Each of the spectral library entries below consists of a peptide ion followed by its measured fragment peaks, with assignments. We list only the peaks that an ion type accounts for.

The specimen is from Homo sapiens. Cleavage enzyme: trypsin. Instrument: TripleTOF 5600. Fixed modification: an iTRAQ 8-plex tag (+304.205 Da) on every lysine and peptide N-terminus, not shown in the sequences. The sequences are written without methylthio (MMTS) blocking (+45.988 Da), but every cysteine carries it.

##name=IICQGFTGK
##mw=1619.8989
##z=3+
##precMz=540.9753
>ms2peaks
> 278.0640[114] CQ internal
> 305.2117[292] whole tag
> 335.0862[45] CQG internal
> 390.3008[160] a1
> 418.2958[1000] b1
> 451.3168[400] y1
> 503.3893[59] a2
> 508.3347[517] y2
> 531.3790[539] b2
> 609.3805[262] y3
> 680.3757[99] b3
> 756.4565[89] y4
> 795.4596[42] y5-H2O
> 808.4337[89] b4
> 848.4327[24] b5-NH3
> 865.4619[449] b5
> 984.5278[44] a6
> 1012.5212[66] b6
Match confidence: confident, 99%

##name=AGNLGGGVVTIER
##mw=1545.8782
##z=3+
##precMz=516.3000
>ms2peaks
> 112.0880[30] immonium R-NH3
> 158.0943[49] y1-NH3
> 171.1137[27] LG internal
> 172.0719[64] GN internal
> 175.1202[234] y1
> 183.1135[46] VT-H2O internal
> 201.1232[42] VT internal
> 214.1201[30] GGV internal
> 228.1359[51] NL internal
> 271.1417[34] GGGV internal
> 286.1525[36] y2-H2O
> 287.1353[71] y2-NH3
> 304.1640[46] y2
> 305.2102[71] whole tag
> 344.1818[23] TIE internal
> 376.2481[287] b1
> 400.2174[44] y3-NH3
> 405.2750[19] a2
> 417.2480[105] y3
> 433.2696[560] b2
> 501.2661[24] y4-NH3
> 518.2922[518] y4
> 547.3129[1000] b3
> 600.3431[28] y5-NH3
> 617.3610[651] y5
> 660.3943[181] b4
> 700.3864[22] b5-NH3
> 716.4329[34] y6
> 717.4198[36] b5
> 773.4581[57] y7
> 774.4501[72] b6
> 814.4203[35] b7-NH3
> 830.4708[165] y8
> 831.4669[306] b7
> 887.4919[469] y9
> 930.5236[40] b8
Match confidence: confident, 99%